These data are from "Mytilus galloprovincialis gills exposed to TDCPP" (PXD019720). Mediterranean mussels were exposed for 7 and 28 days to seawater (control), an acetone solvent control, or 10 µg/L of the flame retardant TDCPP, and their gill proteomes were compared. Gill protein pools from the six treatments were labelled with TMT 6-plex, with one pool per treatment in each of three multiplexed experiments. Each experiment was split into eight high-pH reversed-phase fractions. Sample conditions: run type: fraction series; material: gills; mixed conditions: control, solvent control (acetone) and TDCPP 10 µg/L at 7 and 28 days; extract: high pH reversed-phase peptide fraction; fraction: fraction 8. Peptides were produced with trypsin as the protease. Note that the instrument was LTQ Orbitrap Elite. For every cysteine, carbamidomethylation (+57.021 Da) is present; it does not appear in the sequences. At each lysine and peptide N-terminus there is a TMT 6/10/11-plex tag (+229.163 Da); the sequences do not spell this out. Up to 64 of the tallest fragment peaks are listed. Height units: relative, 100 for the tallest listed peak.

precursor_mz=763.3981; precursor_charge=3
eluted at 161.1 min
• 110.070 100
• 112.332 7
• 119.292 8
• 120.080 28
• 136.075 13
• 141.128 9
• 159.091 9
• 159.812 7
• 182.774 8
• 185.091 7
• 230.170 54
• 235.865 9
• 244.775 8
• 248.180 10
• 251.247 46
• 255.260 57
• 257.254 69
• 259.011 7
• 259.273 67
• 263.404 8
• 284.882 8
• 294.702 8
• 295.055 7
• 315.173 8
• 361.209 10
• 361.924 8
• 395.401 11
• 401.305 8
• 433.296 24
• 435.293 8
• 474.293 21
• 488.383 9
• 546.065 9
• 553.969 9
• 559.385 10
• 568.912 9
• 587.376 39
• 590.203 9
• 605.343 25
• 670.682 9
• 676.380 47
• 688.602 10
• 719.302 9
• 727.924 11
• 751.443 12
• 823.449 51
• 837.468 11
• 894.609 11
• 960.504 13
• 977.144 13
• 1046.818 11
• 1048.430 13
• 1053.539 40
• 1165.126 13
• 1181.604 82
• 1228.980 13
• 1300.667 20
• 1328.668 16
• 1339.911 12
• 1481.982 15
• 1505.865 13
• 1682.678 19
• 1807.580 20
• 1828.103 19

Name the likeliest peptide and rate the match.
- MLLYSTDAGFHFAGDGK (confident)

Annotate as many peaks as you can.
110.070  imm(H)
1181.604  b9+
230.170  whole tag
823.449  y6+
676.380  y5+
1053.539  b7+
587.376  b3+
120.080  imm(F)
605.343  y4+
433.296  y2+
474.293  b2+
1328.668  b10+
960.504  y7+
136.075  imm(Y)
837.468  b5+
361.209  b1+
559.385  a3+

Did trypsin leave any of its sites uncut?
Count: 0.

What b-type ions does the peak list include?
b1, b2, b3, b5, b7, b9 and b10.